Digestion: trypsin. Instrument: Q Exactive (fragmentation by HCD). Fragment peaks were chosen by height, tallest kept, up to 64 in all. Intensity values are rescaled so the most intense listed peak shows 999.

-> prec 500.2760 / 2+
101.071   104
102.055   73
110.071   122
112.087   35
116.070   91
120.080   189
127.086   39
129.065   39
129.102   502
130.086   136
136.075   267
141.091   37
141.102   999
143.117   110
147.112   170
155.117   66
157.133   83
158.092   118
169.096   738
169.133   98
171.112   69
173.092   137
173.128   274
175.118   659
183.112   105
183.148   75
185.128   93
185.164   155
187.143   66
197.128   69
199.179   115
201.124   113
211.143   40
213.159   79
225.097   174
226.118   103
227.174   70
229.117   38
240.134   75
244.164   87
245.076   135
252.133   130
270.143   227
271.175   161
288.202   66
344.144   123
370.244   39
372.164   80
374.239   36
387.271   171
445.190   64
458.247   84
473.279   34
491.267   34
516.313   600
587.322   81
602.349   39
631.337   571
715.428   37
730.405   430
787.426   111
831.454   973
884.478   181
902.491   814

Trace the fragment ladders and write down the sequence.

Charge 2+ and m/z 500.2760 put the neutral mass of the precursor at 998.537 Da.

We read the y series from the C-terminus, starting from water plus a proton (19.018):
y1 175.118: +156.100 = R
y2 288.202: +113.084 = L/I
y3 387.271: +99.069 = V
y4 516.313: +129.042 = E
y5 631.337: +115.024 = D
y6 730.405: +99.068 = V
y7 831.454: +101.049 = T
y8 902.491: +71.037 = A
Final y -> MH+: 97.05 = P

b ladder, read from the N-terminal end, beginning with a proton (1.007):
b2 169.096: +168.089 = perhaps A + P (order unknown)
b3 270.143: +101.047 = T

Spectrum assigned to PATVDEVLR (calc. 998.540 Da). Caveat: nothing in these steps tells L from I.

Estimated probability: 99%
Fragment assignments: y1 175.118 | y2 288.202 | y3 387.271 | y4 516.313 | y5 631.337 | y6 730.405 | y7 831.454 | y8 902.491 | b2 169.096 | b3 270.143 | y1-17 158.092 | y2-17 271.175 | y3-17 370.244 | y8-18 884.478 | b3-18 252.133 | a2 141.102 | p-18^2 491.267 | internal-AT 173.092 | internal-TV-28 173.128 | internal-TV-18 183.112 | internal-VL-28 185.164 | internal-TV 201.124 | internal-VL 213.159 | internal-EV 229.117 | internal-DE 245.076 | internal-VDE 344.144 | internal-TVDE 445.190 | imm(E) 102.055 | imm(R-17) 112.087